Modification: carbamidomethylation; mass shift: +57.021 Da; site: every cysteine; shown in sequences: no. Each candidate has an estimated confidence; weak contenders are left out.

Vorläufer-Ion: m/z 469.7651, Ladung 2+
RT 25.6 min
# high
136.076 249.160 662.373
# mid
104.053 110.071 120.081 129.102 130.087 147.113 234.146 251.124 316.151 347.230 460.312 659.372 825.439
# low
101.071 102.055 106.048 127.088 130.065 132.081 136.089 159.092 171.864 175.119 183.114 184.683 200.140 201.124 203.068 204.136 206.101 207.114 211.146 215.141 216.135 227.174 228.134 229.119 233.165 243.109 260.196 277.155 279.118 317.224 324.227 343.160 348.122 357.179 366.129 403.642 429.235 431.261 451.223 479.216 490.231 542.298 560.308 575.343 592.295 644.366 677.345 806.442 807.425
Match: LYSDILSK
ID confidence: almost certain, 99%
Competing matches: n/a
Monoisotopic mass: 937.5120 Da
Bonds covered: 7 of 7
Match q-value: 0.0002
Order not fixed by the main ion series: none
Annotated peaks: 129.102 is y1-18 | 130.087 is y1-17 | 136.076 is imm(Y) | 147.113 is y1 | 183.114 is internal LS-18 | 201.124 is internal LS | 203.068 is internal SD | 216.135 is y2-18 | 227.174 is internal IL | 229.119 is internal DI | 234.146 is y2 | 249.160 is a2 | 277.155 is b2 | 316.151 is internal SDI | 347.230 is y3 | 348.122 is internal YSD-18 | 366.129 is internal YSD | 429.235 is internal SDIL | 451.223 is a4 | 460.312 is y4 | 479.216 is b4 | 575.343 is y5 | 592.295 is b5 | 644.366 is y6-18 | 662.373 is y6 | 807.425 is y7-18 | 825.439 is y7

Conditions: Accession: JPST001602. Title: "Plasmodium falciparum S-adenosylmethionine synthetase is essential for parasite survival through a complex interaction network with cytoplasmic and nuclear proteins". Experimental condition: organism: Plasmodium falciparum; strain: NF54; extract: streptavidin pull-down of biotinylated proteins; method: nanoLC-MS/MS Orbitrap Exploris 480 DDA positive mode. The peptides result from digestion with trypsin. Fragmentation was carried out by HCD.